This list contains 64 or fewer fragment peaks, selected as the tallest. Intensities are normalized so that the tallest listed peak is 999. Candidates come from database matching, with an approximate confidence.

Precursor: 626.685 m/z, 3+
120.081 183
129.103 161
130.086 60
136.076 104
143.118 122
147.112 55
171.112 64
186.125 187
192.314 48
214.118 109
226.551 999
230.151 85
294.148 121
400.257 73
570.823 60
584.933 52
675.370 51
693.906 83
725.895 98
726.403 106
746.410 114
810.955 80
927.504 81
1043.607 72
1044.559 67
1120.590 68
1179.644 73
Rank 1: SGIGITGLGTFKPELIM[Oxidation]K
ID confidence: very likely
Mods: oxidation on M17; Chemical formula: C85H144N20O25S; Cleavages seen: 7 of 17; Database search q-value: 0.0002
Fragment ions:
120.081	immonium F
129.103	y1-H2O
294.148	y2
746.410	y6
726.403	y13++ isotope
725.895	y13++
230.151	a3
693.906	y13-CH4SO++
810.955	y15++
1179.644	y10
130.086	y1-NH3
147.112	y1
675.370	y12++

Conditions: This sample is of Fomitopsis pinicola origin. Protease used: trypsin. The data come from Orbitrap Exploris 480.